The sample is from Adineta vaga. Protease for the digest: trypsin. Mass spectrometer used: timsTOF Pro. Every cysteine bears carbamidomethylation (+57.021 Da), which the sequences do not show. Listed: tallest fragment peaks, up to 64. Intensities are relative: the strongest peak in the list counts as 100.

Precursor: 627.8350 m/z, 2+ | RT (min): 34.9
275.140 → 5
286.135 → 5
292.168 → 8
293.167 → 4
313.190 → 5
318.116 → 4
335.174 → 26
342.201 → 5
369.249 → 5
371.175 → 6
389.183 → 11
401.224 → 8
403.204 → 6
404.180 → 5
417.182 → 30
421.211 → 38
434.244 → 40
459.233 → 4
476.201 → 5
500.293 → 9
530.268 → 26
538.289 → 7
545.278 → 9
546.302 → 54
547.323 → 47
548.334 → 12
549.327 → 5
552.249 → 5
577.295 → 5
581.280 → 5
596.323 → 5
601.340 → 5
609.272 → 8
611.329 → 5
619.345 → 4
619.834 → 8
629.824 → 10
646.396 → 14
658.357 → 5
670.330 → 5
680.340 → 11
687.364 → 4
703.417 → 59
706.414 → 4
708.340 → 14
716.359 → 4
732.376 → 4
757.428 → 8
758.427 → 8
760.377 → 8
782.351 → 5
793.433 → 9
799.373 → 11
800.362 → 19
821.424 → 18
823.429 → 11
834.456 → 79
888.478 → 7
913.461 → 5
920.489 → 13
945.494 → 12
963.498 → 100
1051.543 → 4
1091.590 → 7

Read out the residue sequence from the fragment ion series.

Neutral mass 1253.655 Da (precursor m/z 627.8350, 2+).

y series, reading in from the C-terminus, initial value water plus a proton (19.018):
y 335.174: +316.156 = an unassigned stretch
y 434.244: +99.070 = V
y 547.323: +113.079 = L/I
y 646.396: +99.073 = V
y 703.417: +57.021 = G
y 834.456: +131.039 = M
y 963.498: +129.042 = E
y 1091.590: +128.092 = K
End of the y ladder to MH+: 163.07 = Y

b ions, from the N-terminus, starting at a proton (1.007):
b2 292.168: +291.161 = perhaps K + Y (order unknown)
b3 421.211: +129.043 = E
b4 552.249: +131.038 = M
b5 609.272: +57.023 = G
b6 708.340: +99.068 = V
b7 821.424: +113.084 = L/I
b8 920.489: +99.065 = V
b9 1051.543: +131.054 = M
The whole peptide (MH+ - H2O) lies 185.11 above the last b ion, matching perhaps G + K (order unknown)

Combined: YKEMGVLVM{185.11}. These steps give only the mass of each gap. Each L may be isoleucine.

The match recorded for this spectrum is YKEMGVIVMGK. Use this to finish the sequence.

GK accounts for the 185.11 gap (calc. 185.116).
The whole peptide comes to 1253.651 Da, against 1253.655 measured.

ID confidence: near certain
Fragment matches:
y3: 335.174
y4: 434.244
y5: 547.323
y6: 646.396
y7: 703.417
y8: 834.456
y9: 963.498
y10: 1091.590
y10^2: 546.302
b2: 292.168
b3: 421.211
b4: 552.249
b5: 609.272
b6: 708.340
b7: 821.424
b8: 920.489
b9: 1051.543
y9-18: 945.494
b2-17: 275.140
b3-18: 403.204
b3-17: 404.180
a5: 581.280
a6: 680.340
a7: 793.433
int. GVIV: 369.249
int. KEM-18: 371.175
int. KEM: 389.183
int. MGVI: 401.224
int. EMGV: 417.182